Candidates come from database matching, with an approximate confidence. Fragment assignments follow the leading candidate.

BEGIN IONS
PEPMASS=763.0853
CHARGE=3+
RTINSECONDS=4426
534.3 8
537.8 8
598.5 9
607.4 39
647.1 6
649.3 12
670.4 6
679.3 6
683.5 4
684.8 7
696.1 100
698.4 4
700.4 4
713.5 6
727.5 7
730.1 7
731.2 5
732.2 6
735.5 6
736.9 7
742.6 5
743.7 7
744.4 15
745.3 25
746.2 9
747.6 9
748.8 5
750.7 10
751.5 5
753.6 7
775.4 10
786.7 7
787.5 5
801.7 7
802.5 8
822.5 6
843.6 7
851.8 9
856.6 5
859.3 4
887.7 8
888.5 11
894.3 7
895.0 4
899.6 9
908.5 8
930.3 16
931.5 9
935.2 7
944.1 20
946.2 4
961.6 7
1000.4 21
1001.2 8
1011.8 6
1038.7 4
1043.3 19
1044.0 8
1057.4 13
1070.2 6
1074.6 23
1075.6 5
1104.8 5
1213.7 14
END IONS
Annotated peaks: 598.5 is y11-18^2+; 607.4 is y11^2+; 679.3 is b12^2+; 700.4 is y13^2+; 775.4 is b6; 851.8 is b15^2+; 888.5 is b7; 899.6 is b16-18^2+; 908.5 is b16^2+; 944.1 is b17^2+; 1000.4 is b18^2+; 1074.6 is b9; 1075.6 is b9 M+1; 1213.7 is y11
Top hit: RFQPVFIGEPSVEDTIAILR
Probability: 99%
Theoretical neutral mass: 2286.2372 Da
Mass error: -1.4 ppm
Bonds covered: 8 of 19
Measured neutral mass: 2286.234 Da
Residues whose order the peaks leave open: R1-F6, G8-E9, P10-V12, E13-T15, L19-R20

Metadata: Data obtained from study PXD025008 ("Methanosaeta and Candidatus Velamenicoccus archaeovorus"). Recorded for this sample: run type: fraction series; organism: Methanosaeta and Candidatus Velamenicoccus archaeovorus (enrichment culture); material: cells; medium: methanogenic medium with limonene as carbon source; extract: 10 000 S pellet (10kS cells); fraction: gel slice 01. The peptides come from proteins digested with trypsin. MS instrument: LTQ Orbitrap Velos | fragmentation: CID. Fragment tolerance: 0.5 m/z.